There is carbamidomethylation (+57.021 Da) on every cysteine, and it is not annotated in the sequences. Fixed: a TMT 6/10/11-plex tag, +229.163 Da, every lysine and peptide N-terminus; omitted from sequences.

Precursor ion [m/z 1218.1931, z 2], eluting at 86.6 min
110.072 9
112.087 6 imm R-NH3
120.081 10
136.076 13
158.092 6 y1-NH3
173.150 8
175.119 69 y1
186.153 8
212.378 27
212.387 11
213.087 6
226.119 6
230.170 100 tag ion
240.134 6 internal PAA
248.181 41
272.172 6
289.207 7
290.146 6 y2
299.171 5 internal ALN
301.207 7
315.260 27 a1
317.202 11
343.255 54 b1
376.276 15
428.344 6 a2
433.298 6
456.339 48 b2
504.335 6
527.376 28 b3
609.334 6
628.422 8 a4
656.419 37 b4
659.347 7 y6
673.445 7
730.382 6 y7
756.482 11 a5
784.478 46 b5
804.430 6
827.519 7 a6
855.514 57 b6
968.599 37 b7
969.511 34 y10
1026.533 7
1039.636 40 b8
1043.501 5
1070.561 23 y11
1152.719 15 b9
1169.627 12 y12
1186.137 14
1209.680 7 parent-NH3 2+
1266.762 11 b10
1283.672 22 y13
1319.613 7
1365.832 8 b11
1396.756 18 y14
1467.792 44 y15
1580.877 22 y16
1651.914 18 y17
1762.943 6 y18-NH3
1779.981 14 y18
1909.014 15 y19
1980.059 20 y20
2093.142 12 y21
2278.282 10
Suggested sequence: LLAEQAIALNVTPAAAANLADR 99%
Bond coverage: 16 of 21; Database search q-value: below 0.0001; Protein's organism: Synechococcus elongatus; Precursor neutral mass: 2434.372 Da; Stretches of unproven order: P13-A15, A17-A20

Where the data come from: This sample is of Synechococcus elongatus PCC 7942 = FACHB-805 origin. Recorded for this sample: strain: PCC 7942; method: TMT labelling, nanoLC-MS/MS Q Exactive HF-X, HCD DDA; mixed conditions: uninduced, 2 h induced, 4 h induced degron system (3 replicates each). Enzyme used for proteolysis: trypsin.